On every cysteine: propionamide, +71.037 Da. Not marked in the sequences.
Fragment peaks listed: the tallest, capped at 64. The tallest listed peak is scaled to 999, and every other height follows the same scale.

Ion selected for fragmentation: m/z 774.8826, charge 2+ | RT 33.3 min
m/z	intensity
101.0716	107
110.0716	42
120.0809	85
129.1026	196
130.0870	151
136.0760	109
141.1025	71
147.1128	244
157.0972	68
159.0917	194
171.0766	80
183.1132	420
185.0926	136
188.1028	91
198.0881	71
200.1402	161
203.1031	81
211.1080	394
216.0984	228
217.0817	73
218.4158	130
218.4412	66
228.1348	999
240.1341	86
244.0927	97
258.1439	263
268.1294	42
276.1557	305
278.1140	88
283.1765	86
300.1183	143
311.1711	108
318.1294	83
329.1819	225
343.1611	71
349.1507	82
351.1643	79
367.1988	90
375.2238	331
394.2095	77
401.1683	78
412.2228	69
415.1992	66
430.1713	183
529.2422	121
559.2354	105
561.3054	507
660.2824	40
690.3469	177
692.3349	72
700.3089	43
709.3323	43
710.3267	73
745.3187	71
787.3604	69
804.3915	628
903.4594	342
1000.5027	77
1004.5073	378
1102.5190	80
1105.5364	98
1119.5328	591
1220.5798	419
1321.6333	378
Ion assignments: b2 = 228.1348, y6 = 804.3915, y9 = 1119.5328, y4 = 561.3054, y10 = 1220.5798, b2-17 = 211.1080, y8 = 1004.5073, y11 = 1321.6333, y7 = 903.4594, y3 = 375.2238, y2 = 276.1557, y2-18 = 258.1439, y1 = 147.1128, internal-NT = 216.0984, b3 = 329.1819, y1-18 = 129.1026, Imm-W = 159.0917, internal-NEW = 430.1713, y5 = 690.3469, a2 = 200.1402, y1-17 = 130.0870, internal-TTD-18 = 300.1183, internal-TT-18 = 185.0926, internal-VNEW = 529.2422, b3-18 = 311.1711, internal-NE = 244.0927, internal-NT-28 = 188.1028, internal-TTD = 318.1294, internal-TT = 203.1031, internal-TD = 217.0817, internal-NT-18 = 198.0881, internal-VNE = 343.1611, b4-18 = 412.2228, y6-17 = 787.3604, internal-EWV = 415.1992, y12-18^2+ = 709.3323
Interpretation: LNTTDTVNEWVEK
Reliability: 0.99
PTMs: none
Elemental formula: C67H105N17O25
Mass error: +2.5 ppm
Bond coverage: 11 of 12
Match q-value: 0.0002
Measured neutral mass: 1547.751 Da
Stretches of unproven order: L1-N2

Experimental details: The digest was prepared with trypsin. Acquisition instrument: Q Exactive.